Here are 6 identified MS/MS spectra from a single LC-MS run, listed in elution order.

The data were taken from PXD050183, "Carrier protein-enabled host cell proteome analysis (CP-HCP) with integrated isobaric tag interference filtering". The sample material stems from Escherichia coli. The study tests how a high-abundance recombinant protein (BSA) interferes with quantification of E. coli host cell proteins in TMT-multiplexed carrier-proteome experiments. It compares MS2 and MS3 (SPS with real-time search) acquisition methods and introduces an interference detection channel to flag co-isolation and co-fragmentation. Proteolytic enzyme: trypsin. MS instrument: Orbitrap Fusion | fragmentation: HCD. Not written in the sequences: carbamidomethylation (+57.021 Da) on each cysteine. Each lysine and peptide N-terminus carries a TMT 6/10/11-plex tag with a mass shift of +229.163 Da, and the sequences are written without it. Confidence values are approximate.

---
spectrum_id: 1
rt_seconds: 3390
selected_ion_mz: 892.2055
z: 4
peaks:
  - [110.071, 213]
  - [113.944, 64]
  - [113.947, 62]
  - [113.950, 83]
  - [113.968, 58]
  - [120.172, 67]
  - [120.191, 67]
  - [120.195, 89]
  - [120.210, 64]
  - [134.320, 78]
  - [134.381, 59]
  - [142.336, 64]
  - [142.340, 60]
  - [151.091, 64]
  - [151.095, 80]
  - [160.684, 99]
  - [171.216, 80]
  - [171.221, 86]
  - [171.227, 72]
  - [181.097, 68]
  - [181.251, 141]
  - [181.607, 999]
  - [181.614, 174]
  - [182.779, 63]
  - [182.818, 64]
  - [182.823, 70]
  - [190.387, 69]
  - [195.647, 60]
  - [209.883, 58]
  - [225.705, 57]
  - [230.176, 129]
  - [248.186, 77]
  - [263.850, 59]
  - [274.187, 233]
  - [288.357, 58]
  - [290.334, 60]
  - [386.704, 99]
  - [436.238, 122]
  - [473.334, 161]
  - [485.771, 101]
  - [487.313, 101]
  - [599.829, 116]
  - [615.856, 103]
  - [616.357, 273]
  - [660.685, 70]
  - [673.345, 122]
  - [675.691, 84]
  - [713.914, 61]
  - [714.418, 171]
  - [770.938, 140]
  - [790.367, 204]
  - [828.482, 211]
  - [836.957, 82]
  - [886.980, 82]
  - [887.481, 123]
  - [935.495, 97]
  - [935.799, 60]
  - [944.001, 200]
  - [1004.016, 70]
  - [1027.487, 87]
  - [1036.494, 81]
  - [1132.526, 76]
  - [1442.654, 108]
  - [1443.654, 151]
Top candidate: ATVDKPCPVNMTNHVYFNLDGEQSDVR as its M+1 isotope
Posterior probability: 90%
Protein: Aldose 1-epimerase (galM, P0A9C3)
Observed mass: 3564.793 Da (M+1 peak)
Fragment matches: 110.071: imm H, 274.187: y2, 473.334: a3, 487.313: b5²⁺, 615.856: b7²⁺, 616.357: b4, 713.914: b9²⁺, 714.418: b9²⁺ 13C, 770.938: b10²⁺, 790.367: y7, 886.980: b12²⁺, 887.481: b12²⁺ 13C, 935.495: b13-NH3²⁺, 944.001: b13²⁺, 1004.016: b14-NH3²⁺, 1132.526: y10, 1442.654: y12, 1443.654: y12 13C

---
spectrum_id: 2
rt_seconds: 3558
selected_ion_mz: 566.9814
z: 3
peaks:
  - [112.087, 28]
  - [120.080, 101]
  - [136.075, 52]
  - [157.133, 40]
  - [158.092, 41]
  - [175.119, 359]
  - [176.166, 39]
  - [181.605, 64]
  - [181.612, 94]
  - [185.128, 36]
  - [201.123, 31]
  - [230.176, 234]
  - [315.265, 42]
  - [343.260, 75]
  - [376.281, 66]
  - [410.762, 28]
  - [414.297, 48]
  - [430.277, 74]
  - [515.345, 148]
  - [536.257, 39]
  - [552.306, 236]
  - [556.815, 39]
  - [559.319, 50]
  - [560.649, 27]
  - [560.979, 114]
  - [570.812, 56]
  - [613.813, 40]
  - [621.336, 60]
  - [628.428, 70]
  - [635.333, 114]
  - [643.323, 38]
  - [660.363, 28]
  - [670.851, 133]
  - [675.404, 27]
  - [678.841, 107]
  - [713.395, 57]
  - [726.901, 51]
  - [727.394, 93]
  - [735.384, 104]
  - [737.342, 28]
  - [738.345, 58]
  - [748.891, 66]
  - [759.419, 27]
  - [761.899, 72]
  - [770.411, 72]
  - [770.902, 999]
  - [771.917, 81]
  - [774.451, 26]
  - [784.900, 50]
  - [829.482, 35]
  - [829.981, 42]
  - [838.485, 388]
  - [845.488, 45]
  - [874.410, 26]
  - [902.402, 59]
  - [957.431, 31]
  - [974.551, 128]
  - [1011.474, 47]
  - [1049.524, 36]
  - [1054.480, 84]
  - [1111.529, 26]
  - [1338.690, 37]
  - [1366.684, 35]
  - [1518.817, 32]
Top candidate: LATLPTYEEAIAR and a sodium ion in place of a proton (+21.982 Da), position not fixed by the fragments
Posterior probability: 90%
Protein: Large ribosomal subunit protein uL10 (rplJ, P0A7J5)
Observed mass: 1697.922 Da
Fragment matches: 112.087: imm R-NH3, 136.075: imm Y, 158.092: y1-NH3, 175.119: y1, 430.277: y4, 536.257: y9²⁺, 559.319: y5, 560.979: parent-H2O³⁺, 628.428: b4, 643.323: y11²⁺, 678.841: y12²⁺, 957.431: y8-NH3, 1054.480: y9-NH3

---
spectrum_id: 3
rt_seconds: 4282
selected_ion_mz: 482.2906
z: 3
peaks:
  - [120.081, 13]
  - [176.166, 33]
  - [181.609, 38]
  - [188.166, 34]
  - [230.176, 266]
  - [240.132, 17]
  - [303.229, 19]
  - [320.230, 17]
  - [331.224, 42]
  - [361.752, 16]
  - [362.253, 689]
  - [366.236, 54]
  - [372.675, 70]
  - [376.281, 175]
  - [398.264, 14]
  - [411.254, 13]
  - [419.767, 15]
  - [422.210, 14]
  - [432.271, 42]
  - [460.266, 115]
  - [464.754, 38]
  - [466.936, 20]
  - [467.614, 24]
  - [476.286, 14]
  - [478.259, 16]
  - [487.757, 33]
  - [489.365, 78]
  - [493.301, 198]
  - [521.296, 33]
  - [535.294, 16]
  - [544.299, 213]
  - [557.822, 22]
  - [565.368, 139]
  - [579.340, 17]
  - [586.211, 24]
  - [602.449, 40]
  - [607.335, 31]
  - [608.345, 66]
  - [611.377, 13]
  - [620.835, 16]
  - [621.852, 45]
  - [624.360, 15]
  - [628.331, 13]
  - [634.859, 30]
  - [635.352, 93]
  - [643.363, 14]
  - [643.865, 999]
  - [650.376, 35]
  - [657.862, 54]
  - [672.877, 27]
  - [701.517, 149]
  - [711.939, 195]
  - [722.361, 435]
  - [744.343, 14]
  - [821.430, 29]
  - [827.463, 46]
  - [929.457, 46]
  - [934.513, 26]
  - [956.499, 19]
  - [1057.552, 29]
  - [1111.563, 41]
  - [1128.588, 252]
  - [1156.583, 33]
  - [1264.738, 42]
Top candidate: TEFDVILK, carrying a sodium ion in place of a proton (+21.982 Da) at an undetermined site
Posterior probability: 90%
Protein: Large ribosomal subunit protein bL12 (rplL, P0A7K4)
Observed mass: 1443.850 Da
Fragment matches: 120.081: imm F, 303.229: a1, 331.224: b1, 376.281: y1, 411.254: y5-NH3²⁺, 419.767: y5²⁺, 432.271: a2, 460.266: b2, 476.286: parent-H2O³⁺, 489.365: y2, 493.301: y6²⁺, 557.822: y7²⁺, 579.340: a3, 602.449: y3, 607.335: b3, 701.517: y4, 744.343: b4, 956.499: b6

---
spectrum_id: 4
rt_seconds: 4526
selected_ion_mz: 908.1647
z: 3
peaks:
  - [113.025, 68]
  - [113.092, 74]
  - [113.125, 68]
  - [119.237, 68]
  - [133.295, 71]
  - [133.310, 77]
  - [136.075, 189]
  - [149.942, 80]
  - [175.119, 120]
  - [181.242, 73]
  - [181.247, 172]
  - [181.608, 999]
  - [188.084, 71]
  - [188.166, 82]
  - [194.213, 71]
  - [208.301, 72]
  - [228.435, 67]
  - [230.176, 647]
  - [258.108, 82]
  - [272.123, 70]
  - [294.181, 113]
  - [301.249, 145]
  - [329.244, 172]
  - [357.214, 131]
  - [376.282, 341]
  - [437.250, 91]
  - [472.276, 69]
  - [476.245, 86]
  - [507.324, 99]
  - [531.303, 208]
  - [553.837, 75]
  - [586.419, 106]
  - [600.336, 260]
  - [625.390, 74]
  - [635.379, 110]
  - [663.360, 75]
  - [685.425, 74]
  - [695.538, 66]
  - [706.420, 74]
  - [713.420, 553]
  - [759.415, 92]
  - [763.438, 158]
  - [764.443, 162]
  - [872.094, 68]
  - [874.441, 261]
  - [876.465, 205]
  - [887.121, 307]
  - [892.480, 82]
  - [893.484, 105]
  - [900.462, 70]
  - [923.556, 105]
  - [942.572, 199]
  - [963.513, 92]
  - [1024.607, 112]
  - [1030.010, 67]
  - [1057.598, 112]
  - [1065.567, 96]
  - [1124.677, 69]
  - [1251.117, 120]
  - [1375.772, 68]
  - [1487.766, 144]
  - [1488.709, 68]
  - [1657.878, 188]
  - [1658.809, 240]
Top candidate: NQQLPLTVSYVGQTAEGAQMK as its M+1 isotope
Posterior probability: 95%
Competing matches: NQQLPLTVSYVGQ[Deamidated]TAEGAQMK (prob. 5%)
The extra dalton could be deamidation or an isotope peak.
Protein: Chain length determinant protein (wzzB, P76372)
Observed mass: 2721.472 Da (M+1 peak)
Fragment matches for the first candidate: 136.075: imm Y, 258.108: int AEG, 376.282: y1, 472.276: b2, 507.324: y2, 600.336: b3, 635.379: y3, 685.425: a4, 706.420: y4, 713.420: b4, 763.438: y5, 764.443: y5 13C, 892.480: y6, 893.484: y6 13C, 923.556: b6, 963.513: y7, 1024.607: b7

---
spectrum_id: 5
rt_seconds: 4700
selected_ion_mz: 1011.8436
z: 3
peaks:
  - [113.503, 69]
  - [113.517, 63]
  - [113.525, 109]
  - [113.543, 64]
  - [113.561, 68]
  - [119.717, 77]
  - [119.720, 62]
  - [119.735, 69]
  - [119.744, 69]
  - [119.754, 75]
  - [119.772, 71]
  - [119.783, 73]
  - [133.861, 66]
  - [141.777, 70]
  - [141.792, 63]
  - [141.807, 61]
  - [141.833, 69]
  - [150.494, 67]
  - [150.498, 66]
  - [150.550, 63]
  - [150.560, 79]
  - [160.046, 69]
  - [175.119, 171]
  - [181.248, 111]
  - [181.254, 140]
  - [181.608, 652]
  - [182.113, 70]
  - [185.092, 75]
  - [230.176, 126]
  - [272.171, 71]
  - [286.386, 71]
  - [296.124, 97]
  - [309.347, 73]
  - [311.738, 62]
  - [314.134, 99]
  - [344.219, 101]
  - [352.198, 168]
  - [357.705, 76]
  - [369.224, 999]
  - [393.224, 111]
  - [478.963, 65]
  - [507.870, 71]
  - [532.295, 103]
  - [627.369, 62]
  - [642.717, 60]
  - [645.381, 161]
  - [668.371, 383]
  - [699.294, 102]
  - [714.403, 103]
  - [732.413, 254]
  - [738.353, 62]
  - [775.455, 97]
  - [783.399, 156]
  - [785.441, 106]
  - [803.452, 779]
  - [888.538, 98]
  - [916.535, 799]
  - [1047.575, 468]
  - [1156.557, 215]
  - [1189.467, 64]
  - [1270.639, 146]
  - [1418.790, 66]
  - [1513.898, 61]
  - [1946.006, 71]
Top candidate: NSTLSALMPSETSSQISNATN[Deamidated]GIEPPR as its M+1 isotope
Posterior probability: 90%
Protein: Ribonucleoside-diphosphate reductase 1 subunit alpha (nrdA, P00452)
Observed mass: 3032.509 Da (M+1 peak)
Fragment matches: 175.119: y1, 185.092: int PS, 272.171: y2, 296.124: int PSE-H2O, 314.134: int PSE, 344.219: b1, 352.198: y3-NH3, 369.224: y3, 532.295: b3, 627.369: b4-H2O, 645.381: b4, 668.371: y6, 714.403: b5-H2O, 732.413: b5, 775.455: a6, 783.399: y7, 785.441: b6-H2O, 803.452: b6, 888.538: a7, 916.535: b7, 1047.575: b8, 1156.557: y11, 1946.006: b17-H2O

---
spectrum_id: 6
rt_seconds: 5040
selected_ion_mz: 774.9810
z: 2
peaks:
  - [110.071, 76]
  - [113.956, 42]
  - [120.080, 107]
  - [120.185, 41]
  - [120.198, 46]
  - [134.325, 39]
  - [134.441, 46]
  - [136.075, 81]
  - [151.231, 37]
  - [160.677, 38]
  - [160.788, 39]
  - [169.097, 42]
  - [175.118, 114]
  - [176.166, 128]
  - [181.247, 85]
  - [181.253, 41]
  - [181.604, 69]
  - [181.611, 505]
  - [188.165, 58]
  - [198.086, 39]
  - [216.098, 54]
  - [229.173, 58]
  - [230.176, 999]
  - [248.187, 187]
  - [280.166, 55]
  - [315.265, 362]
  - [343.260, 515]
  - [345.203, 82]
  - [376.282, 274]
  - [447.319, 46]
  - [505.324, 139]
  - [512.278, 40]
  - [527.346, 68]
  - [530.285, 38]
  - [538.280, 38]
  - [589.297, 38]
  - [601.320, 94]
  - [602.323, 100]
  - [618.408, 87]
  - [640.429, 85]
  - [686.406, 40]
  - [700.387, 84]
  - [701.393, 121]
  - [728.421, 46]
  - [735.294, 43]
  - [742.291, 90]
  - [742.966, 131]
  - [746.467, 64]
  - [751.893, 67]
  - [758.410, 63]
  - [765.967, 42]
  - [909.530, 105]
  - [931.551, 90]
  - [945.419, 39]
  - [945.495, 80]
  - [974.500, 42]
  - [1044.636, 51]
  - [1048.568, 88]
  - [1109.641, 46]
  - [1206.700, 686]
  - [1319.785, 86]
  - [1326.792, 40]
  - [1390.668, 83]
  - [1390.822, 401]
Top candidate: LPSLYQLEK
Posterior probability: 99%
Protein: Glucose-6-phosphate 1-dehydrogenase (zwf, Q8XCJ6)
Observed mass: 1547.947 Da
Fragment matches: 136.075: imm Y, 315.265: a1, 343.260: b1, 376.282: y1, 505.324: y2, 527.346: b3, 618.408: y3, 640.429: b4, 746.467: y4, 765.967: parent-H2O²⁺, 909.530: y5, 931.551: b6, 1044.636: b7, 1109.641: y7, 1206.700: y8